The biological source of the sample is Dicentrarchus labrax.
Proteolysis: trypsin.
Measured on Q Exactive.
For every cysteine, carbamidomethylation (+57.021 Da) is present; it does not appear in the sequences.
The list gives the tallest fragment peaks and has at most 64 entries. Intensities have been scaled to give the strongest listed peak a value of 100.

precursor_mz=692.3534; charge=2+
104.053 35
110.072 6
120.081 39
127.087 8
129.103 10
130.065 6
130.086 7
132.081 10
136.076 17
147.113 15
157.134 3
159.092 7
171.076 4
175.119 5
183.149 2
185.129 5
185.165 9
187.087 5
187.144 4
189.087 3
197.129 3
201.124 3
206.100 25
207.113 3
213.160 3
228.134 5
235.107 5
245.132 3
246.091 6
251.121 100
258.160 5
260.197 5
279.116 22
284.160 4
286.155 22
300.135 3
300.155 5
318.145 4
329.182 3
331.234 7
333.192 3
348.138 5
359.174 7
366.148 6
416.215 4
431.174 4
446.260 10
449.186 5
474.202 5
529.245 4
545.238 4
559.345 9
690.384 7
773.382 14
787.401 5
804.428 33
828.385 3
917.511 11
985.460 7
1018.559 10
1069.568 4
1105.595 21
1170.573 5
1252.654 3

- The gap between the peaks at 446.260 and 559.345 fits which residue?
  The gap comes to 113.085. The residue that fits is leucine or isoleucine (L/I), residue mass 113.084.

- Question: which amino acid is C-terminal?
  Lysine, written K.

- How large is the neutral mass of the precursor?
  1382.692 Da, obtained as 2 × (m/z − 1.00728).

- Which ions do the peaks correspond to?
  147.113 (y1 +K), 260.197 (y2 +L), 331.234 (y3 +A), 446.260 (y4 +D), 559.345 (y5 +L), 690.384 (y6 +M), 804.428 (y7 +N), 917.511 (y8 +I), 1018.559 (y9 +T), 1105.595 (y10 +S), 1252.654 (y11 +F), 279.116 (b2 +MF), 366.148 (b3 +S), 129.103 (y1-18), 130.086 (y1-17), 787.401 (y7-17), 348.138 (b3-18), 449.186 (b4-18), 251.121 (a2), 157.134 (internal AL-28), 171.076 (internal ST-18), 185.129 (internal AL), 189.087 (internal ST), 207.113 (internal FS-28), 228.134 (internal IN), 235.107 (internal FS), 245.132 (internal ML), 246.091 (internal NM), 300.155 (internal LDA), 329.182 (internal TIN), 359.174 (internal INM), 416.215 (internal STIN), 474.202 (internal NMLD), 104.053 (imm(M)), 120.081 (imm(F))

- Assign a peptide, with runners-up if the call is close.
  1) MFSTINMLDALK: almost certain, 99%

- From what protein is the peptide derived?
  Phosphopantothenate--cysteine ligase (ppcs, A0A8C4DIH2), residues 104 to 115.

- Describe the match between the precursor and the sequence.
  The expected m/z is 692.3542, making the error -1.1 ppm.